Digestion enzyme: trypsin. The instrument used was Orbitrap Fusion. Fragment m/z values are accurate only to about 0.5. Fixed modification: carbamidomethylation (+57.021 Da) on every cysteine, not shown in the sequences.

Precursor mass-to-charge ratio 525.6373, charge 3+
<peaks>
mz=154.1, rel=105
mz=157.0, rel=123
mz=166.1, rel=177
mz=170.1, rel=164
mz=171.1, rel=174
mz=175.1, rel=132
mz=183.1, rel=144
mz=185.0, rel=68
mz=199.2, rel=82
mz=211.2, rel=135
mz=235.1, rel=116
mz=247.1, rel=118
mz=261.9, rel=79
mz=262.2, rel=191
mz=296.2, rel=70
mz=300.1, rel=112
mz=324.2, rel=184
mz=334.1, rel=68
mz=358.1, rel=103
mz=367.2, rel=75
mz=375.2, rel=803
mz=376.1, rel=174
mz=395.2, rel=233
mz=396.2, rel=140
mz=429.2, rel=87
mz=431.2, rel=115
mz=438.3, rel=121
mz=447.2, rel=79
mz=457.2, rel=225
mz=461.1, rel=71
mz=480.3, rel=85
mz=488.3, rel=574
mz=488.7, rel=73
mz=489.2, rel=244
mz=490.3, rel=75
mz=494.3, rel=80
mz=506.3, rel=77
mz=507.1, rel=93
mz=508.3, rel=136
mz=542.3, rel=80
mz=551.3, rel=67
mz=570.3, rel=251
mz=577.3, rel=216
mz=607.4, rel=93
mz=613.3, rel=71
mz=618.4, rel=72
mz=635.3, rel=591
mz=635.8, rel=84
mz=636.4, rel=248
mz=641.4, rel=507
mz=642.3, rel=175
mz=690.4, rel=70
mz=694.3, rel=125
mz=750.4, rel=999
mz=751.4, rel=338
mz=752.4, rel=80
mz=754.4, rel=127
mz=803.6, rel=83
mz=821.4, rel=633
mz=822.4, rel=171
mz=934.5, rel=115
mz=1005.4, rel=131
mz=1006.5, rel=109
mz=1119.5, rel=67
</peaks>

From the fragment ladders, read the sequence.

The precursor m/z of 525.6373 at charge 3+ translates to a neutral mass of 1573.890 Da.

Beginning at water plus a proton (19.018), read the y ions from the C-terminus:
y1 175.1: +156.1 = R
y2 262.2: +87.1 = S
y3 375.2: +113.0 = L/I
y4 488.3: +113.1 = L/I
y5 635.3: +147.0 = F
y6 750.4: +115.1 = D
y7 821.4: +71.0 = A
y8 934.5: +113.1 = L/I
y9 1005.4: +70.9 = A
Remaining mass between the last y ion and MH+: 569.5 = an unassigned stretch

b series read N-terminus first; origin at a proton (1.007):
b2 247.1: +246.1 = a gap that may be D + M, or F + V, or M(+15.99) + V (this step gives no order)
b4 457.2: +210.1 = a gap that may be L/I + P (this step gives no order)
b5 570.3: +113.1 = L/I
b6 641.4: +71.1 = A
b7 754.4: +113.0 = L/I

Together the steps give <gap 246.1><gap 210.1>LALADFLLSR, with each open stretch written as its mass. L stands for leucine or isoleucine, which have the same mass.

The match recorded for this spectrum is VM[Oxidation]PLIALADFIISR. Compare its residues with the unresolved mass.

246.1 = VM[Oxidation] (calculated 246.104)
210.1 = PL (calculated 210.137)
Its calculated mass is 1573.890 Da, and the precursor gives 1573.890.

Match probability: 99%
Labelled peaks: 175.1: y1 +R; 262.2: y2 +S; 375.2: y3 +I; 488.3: y4 +I; 635.3: y5 +F; 750.4: y6 +D; 821.4: y7 +A; 934.5: y8 +L; 1005.4: y9 +A; 247.1: b2 +VM[Oxidation]; 457.2: b4 +PL; 570.3: b5 +I; 641.4: b6 +A; 754.4: b7 +L; 618.4: y5-NH3; 494.3: y9-H2O^2+; 607.4: y11-H2O^2+; 613.3: a6; 376.1: y3 isotope; 642.3: b6 isotope; 751.4: y6 isotope; 822.4: y7 isotope